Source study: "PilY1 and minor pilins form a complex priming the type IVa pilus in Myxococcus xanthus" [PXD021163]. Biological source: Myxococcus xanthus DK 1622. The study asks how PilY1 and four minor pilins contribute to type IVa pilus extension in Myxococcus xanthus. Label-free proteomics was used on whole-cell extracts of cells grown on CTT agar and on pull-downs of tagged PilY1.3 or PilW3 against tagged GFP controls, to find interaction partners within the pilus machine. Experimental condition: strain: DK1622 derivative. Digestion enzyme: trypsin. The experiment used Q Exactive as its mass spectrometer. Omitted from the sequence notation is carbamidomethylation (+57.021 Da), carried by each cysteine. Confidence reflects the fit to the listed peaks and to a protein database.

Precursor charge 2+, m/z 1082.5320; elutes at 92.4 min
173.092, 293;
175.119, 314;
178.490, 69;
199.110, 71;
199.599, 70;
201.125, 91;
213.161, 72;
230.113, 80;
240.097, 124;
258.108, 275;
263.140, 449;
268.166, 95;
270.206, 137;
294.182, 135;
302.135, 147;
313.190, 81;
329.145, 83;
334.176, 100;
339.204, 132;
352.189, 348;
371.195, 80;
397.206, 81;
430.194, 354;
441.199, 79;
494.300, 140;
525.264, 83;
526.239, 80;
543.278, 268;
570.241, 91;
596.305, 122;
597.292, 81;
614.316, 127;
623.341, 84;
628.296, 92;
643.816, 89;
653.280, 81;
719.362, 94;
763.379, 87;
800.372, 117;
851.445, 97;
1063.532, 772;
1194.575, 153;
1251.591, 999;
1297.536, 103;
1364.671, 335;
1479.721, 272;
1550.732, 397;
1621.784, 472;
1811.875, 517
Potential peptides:
* TAEQLAADIGMPDEVETVFK [0.99]
PTMs: none
Formula: C94H150N22O34S
Error: +4.1 ppm
Explained intensity: 68%
Source protein: Glucose-6-phosphate isomerase (pgi, Q1CX51)
Organism: Myxococcus xanthus
Annotated peaks:
173.092	b2
201.125	int TV
230.113	int EQ-CO
240.097	int EQ-H2O
258.108	int EQ
294.182	y2
302.135	b3
313.190	int QLA
329.145	int AEQ
371.195	int EQL
430.194	b4
441.199	int PDEV
494.300	y4
525.264	b5-H2O
543.278	b5
570.241	int PDEVE
596.305	b6-H2O
597.292	b6-NH3
614.316	b6
623.341	y5
800.372	b8
851.445	y7
1063.532	y9
1194.575	y10
1251.591	y11
1364.671	y12
1479.721	y13
1550.732	y14
1621.784	y15